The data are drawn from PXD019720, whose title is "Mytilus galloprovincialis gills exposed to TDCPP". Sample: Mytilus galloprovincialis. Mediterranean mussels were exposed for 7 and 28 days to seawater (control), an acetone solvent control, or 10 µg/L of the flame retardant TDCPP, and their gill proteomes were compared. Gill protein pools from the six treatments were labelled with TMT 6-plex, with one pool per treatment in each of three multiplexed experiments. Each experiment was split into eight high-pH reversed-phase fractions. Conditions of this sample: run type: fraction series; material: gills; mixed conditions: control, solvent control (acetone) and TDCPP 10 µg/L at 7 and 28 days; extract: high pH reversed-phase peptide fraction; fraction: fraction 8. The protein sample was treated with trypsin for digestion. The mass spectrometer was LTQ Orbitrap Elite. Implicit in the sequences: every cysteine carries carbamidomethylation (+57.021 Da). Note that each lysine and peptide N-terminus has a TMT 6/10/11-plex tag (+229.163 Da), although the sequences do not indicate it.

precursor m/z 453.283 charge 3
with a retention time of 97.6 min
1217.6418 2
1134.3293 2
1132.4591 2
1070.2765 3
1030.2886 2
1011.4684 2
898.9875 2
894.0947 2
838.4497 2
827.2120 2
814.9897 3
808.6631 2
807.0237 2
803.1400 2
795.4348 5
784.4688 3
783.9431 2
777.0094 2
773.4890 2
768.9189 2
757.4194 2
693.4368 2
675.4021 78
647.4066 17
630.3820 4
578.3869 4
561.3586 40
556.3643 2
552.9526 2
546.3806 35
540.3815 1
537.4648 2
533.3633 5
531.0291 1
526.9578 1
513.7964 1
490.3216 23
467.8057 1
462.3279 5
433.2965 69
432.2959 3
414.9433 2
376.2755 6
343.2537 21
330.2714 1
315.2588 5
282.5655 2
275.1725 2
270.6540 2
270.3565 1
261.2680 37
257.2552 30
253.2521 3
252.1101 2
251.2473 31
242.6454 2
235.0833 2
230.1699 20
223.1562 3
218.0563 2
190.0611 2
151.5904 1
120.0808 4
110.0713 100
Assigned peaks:
* 376.28 = y1 +K
* 433.30 = y2 +G
* 546.38 = y3 +L
* 343.25 = b1 +L
* 490.32 = b2 +F
* 561.36 = b3 +A
* 675.40 = b4 +N
* 795.43 = b5-17
* 315.26 = a1
* 462.33 = a2
* 533.36 = a3
* 647.41 = a4
* 252.11 = int(NH)
* 110.07 = H immonium
* 120.08 = F immonium
* 230.17 = whole tag
First choice: LFANHLGK (prob. 99%)
Modified residues: only the fixed ones
Formula: C58[13C]8H106N14[15N]2O14
Matched intensity: 70%
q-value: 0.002
Observed mass: 1356.827 Da